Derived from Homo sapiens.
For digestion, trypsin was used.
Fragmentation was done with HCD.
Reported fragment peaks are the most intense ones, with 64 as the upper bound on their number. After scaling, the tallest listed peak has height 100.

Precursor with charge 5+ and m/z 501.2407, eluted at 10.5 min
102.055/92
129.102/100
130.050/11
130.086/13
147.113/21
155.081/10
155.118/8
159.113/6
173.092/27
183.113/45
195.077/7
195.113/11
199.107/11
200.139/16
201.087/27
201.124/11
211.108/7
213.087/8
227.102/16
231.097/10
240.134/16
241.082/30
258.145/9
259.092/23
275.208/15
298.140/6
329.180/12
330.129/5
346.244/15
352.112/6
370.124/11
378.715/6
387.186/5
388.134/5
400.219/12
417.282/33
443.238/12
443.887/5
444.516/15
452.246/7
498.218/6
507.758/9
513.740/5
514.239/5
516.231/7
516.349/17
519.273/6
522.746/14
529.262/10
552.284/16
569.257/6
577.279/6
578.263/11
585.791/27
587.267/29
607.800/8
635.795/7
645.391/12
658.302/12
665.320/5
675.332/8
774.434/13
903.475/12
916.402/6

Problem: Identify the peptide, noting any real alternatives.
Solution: KEAAEEKEEEPEAEEEEVAAKK
Certainty: 99%
Alternative assignments: -

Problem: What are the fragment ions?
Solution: immonium E (102.055), y1-H2O (129.102), y1-NH3 (130.086), y1 (147.113), b2-H2O (240.134), b2 (258.145), y2 (275.208), int. PEA (298.140), b3 (329.180), int. AEE (330.129), y3 (346.244), int. EEE-H2O (370.124), y7-H2O++ (378.715), int. EEK (387.186), int. EEE (388.134), b4 (400.219), y4 (417.282), y8-H2O++ (443.238), y12+++ (443.887), y8++ (452.246), y9-H2O++ (507.758), b9-H2O++ (513.740), b9-H2O++ iso1 (514.239), int. EEKE (516.231), y5 (516.349), b9++ (522.746), b5 (529.262), y10++ (552.284), b10-H2O++ (578.263), b10++ (587.267), y11-H2O++ (607.800), b11++ (635.795), y6 (645.391), b6 (658.302), y7 (774.434), y8 (903.475)

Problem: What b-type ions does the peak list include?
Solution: b2, b3, b4, b5, b6, b9, b10 and b11.

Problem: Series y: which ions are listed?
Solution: y1, y2, y3, y4, y5, y6, y7, y8, y10 and y12.

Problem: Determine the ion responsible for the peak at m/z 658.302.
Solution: The peak at m/z 658.302 comes from b6, that is, the first 6 residues (KEAAEE), charge 1+.